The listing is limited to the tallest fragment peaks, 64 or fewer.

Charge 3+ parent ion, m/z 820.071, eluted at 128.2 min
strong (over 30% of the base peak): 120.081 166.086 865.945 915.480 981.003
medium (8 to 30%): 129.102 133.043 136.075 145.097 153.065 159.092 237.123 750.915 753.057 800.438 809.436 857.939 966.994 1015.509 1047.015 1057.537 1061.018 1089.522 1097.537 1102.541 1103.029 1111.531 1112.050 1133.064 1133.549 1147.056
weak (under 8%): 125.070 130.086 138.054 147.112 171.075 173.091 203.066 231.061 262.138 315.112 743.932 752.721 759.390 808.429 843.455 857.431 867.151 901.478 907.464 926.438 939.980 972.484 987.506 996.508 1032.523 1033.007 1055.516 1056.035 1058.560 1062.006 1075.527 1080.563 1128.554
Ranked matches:
#1 DDNPNLPRLVRPEVDVMC[Carbamidomethyl]TAF | 90%
PTMs: carbamidomethylation on C18
Chemical formula: C105H168N30O34S2
Calculated mass: 2457.1781 Da
Explained intensity: 57%
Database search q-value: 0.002
Termini: one end was not made by the enzyme
Residues the ladder does not order: P4-V14
Labelled peaks: 120.081 is F immonium, 133.043 is C(cam) immonium, 145.097 is TA-28 internal, 166.086 is y1, 173.091 is TA internal, 203.066 is a2, 231.061 is b2, 237.123 is y2, 808.429 is b14(2+), 857.431 is b15-17(2+), 857.939 is b15-17(2+) isotope, 865.945 is b15(2+), 915.480 is b16(2+), 972.484 is b17-17(2+), 981.003 is b17(2+), 1057.537 is y18(2+), 1061.018 is b18(2+), 1102.541 is b19-18(2+), 1103.029 is b19-17(2+), 1111.531 is b19(2+), 1147.056 is b20(2+)

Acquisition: Organism: Homo sapiens. Experimental condition: material: L-PRF conditioned medium; extract: conditioned medium, 3 kDa ultrafiltration. The protease used was trypsin. Mass spectrometer: LTQ Orbitrap Elite. Fragmentation method: HCD.